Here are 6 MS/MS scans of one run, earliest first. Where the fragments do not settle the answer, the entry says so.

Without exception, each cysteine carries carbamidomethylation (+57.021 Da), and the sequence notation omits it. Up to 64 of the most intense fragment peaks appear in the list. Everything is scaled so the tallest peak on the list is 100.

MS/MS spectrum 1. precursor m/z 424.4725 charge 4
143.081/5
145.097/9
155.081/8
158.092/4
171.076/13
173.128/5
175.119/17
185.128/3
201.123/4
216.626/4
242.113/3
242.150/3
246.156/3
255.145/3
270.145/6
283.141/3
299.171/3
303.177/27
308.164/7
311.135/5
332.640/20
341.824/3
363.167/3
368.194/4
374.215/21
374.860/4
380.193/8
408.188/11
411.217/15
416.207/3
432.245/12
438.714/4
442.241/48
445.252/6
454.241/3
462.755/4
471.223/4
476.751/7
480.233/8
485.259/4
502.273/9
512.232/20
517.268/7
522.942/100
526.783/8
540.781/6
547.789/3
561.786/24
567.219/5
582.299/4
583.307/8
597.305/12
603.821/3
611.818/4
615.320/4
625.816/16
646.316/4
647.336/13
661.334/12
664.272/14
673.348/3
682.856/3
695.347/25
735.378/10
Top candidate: GAP(ox)GERGRP(ox)GLP(ox)GAAGAR
How sure: toss-up, 40%
Alternatives: anything else (toss-up, 60%)
Fragment annotation:
* 158.09 = y1-NH3
* 175.12 = y1
* 242.11 = b3
* 246.16 = y2
* 303.18 = y3
* 308.16 = y7++
* 374.22 = y4
* 445.25 = y5
* 485.26 = y15+++
* 502.27 = y6
* 522.94 = y16+++
* 540.78 = b11++
* 547.79 = y12-NH3++
* 597.31 = b12++
* 615.32 = y7
* 625.82 = b13++
* 661.33 = b14++

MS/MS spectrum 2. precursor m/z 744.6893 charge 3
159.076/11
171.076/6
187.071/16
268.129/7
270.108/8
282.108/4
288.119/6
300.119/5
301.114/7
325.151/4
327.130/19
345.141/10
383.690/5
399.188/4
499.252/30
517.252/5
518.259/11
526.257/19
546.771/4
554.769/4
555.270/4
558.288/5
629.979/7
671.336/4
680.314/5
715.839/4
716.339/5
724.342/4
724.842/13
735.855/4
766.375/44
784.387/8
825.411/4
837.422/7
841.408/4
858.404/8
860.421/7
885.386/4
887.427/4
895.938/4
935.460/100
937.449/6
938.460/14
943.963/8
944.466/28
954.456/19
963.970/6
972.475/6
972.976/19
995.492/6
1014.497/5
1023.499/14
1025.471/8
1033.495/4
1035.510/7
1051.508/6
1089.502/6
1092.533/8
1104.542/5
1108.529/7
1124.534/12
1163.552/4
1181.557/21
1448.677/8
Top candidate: GETGPAGRP(ox)GEVGPP(ox)GP(ox)P(ox)GPAGEK
How sure: toss-up, 50%
Alternatives: GETGPAGRP(ox)GEVGPP(ox)GP(ox)PGP(ox)AGEK (long shot, 10%); GETGPAGRP(ox)GEVGPP(ox)GPP(ox)GP(ox)AGEK (long shot, 5%); anything else (long shot, 35%)
Same sequence; the site is what is uncertain.
Fragment annotation for the first candidate:
* 159.08 = a2
* 171.08 = int. P(ox)G
* 187.07 = b2
* 268.13 = int. GPP(ox)
* 270.11 = b3-H2O
* 282.11 = int. P(ox)GE-H2O
* 288.12 = b3
* 300.12 = int. P(ox)GE
* 325.15 = int. GPP(ox)G
* 327.13 = b4-H2O
* 345.14 = b4
* 383.69 = y8-H2O++
* 399.19 = int. P(ox)GEV
* 517.25 = y11-H2O++
* 526.26 = y11++
* 554.77 = y12++
* 555.27 = y12++ iso1
* 558.29 = y6
* 671.34 = y7
* 715.84 = b16-H2O++
* 716.34 = b16-H2O++ iso1
* 724.84 = b16++
* 766.38 = y8-H2O
* 784.39 = y8
* 841.41 = y9
* 860.42 = y18++
* 887.43 = y19-NH3++
* 895.94 = y19++
* 935.46 = y20-H2O++
* 944.47 = y20++
* 954.46 = y10
* 963.97 = y21-H2O++
* 972.98 = y21++
* 1014.50 = y22-H2O++
* 1023.50 = y22++
* 1025.47 = b11
* 1033.50 = y11-H2O
* 1051.51 = y11
* 1108.53 = y12
* 1124.53 = b12
* 1163.55 = b13-H2O
* 1181.56 = b13
* 1448.68 = b16

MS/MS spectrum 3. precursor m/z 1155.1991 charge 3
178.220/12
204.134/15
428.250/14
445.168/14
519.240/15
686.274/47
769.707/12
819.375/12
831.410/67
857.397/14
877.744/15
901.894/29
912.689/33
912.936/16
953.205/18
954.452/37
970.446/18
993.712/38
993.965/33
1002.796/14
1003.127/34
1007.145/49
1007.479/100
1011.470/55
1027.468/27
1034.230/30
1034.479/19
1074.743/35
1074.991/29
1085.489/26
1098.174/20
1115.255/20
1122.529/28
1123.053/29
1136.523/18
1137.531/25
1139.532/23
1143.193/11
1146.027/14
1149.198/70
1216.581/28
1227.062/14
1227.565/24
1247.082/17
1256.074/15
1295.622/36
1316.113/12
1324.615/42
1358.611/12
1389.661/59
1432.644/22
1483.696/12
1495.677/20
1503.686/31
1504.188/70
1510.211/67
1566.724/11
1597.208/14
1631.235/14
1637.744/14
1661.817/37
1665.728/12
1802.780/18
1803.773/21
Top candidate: GNSGEP(ox)GAP(ox)GSKGDTGAKGEP(ox)GP(ox)VGVQGPP(ox)GPAGEEGK
How sure: long shot, 35%
Alternatives: anything else (likely, 65%)
Fragment annotation:
* 204.13 = y2
* 445.17 = b5
* 519.24 = y5
* 686.27 = b8
* 857.40 = y9
* 954.45 = y10
* 1011.47 = y11
* 1098.17 = y36+++
* 1139.53 = y12
* 1149.20 = precursor-H2O+++
* 1227.06 = b27++
* 1227.57 = b27++ iso1
* 1295.62 = y14
* 1324.62 = y29-NH3++
* 1389.66 = y30++
* 1510.21 = y33++
* 1637.74 = y36-H2O++

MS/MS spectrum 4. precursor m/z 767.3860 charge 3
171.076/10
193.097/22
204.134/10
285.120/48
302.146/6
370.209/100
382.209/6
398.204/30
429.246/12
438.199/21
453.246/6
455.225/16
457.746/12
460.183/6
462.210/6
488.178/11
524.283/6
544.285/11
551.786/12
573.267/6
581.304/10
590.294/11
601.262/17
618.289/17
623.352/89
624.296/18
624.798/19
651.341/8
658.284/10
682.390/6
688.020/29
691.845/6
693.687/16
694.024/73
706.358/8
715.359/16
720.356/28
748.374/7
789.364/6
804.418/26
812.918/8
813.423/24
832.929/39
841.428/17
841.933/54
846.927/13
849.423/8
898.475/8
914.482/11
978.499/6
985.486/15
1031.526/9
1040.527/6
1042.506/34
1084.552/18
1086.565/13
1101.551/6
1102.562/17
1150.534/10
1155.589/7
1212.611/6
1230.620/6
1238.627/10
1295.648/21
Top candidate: GYP(ox)GNIGPVGAAGAP(ox)GP(ox)HGPVGPAGK
How sure: long shot, 30%
Alternatives: anything else (likely, 70%)
Fragment annotation:
* 193.10 = a2
* 204.13 = y2
* 285.12 = int. P(ox)GN
* 382.21 = int. NIGP
* 398.20 = int. P(ox)GNI
* 429.25 = y5
* 453.25 = int. PVGAAG
* 455.23 = int. P(ox)GNIG
* 488.18 = b5-NH3
* 551.79 = y12++
* 590.29 = a6
* 601.26 = b6-NH3
* 618.29 = b6
* 658.28 = b7-NH3
* 682.39 = y8
* 694.02 = y24+++
* 715.36 = y17++
* 748.37 = y25+++
* 813.42 = y19++
* 841.93 = y20++
* 898.48 = y21++
* 1040.53 = y24++
* 1102.56 = y12
* 1230.62 = y14

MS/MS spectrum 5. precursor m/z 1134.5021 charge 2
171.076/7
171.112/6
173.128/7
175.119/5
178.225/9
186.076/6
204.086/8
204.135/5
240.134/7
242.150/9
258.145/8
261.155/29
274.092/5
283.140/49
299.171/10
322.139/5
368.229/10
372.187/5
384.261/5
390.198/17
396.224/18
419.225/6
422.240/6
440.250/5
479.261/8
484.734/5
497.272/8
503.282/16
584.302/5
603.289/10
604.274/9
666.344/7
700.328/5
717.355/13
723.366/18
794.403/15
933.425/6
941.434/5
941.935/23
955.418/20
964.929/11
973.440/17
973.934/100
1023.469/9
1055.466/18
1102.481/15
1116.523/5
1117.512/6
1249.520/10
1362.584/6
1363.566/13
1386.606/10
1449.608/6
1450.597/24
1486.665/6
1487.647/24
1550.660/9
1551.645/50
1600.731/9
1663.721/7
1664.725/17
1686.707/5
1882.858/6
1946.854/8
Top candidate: unknown

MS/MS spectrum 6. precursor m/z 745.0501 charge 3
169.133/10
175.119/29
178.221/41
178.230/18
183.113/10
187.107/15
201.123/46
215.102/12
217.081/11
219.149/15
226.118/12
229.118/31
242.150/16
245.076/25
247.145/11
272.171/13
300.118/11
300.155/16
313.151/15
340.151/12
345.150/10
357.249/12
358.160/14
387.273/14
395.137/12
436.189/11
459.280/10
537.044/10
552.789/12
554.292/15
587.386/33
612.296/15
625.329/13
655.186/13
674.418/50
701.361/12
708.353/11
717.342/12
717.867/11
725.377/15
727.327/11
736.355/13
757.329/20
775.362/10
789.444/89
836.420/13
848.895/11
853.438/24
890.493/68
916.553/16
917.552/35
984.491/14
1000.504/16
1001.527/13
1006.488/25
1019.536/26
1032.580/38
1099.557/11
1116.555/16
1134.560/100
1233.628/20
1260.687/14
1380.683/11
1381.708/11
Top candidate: LDAPTNLQFVN(deam)ETDSTVLVR
How sure: near certain, 99%
Elemental formula: C97H157N25O35
Monoisotopic mass: 2232.1274 Da
Precursor error: +0.5 ppm
Cleavages seen: 14 of 19
Fragment annotation:
* 175.12 = y1
* 187.11 = int. VN(deam)-CO
* 201.12 = a2
* 215.10 = int. VN(deam)
* 217.08 = int. TD
* 219.15 = int. FV-CO
* 229.12 = b2
* 242.15 = int. LQ
* 245.08 = int. N(deam)E
* 247.15 = int. FV
* 300.16 = b3
* 313.15 = int. PTN
* 387.27 = y3
* 554.29 = int. PTNLQ
* 587.39 = y5
* 612.30 = b6
* 674.42 = y6
* 701.36 = int. PTNLQF
* 708.35 = b7-NH3
* 725.38 = b7
* 789.44 = y7
* 836.42 = b8-NH3
* 853.44 = b8
* 890.49 = y8
* 1000.50 = b9
* 1001.53 = y9-H2O
* 1019.54 = y9
* 1116.56 = y10-H2O
* 1134.56 = y10
* 1233.63 = y11

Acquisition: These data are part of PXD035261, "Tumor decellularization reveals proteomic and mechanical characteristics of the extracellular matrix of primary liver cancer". organism=Homo sapiens. The peptides come from proteins digested with trypsin. These are HCD spectra acquired on Orbitrap Fusion Lumos.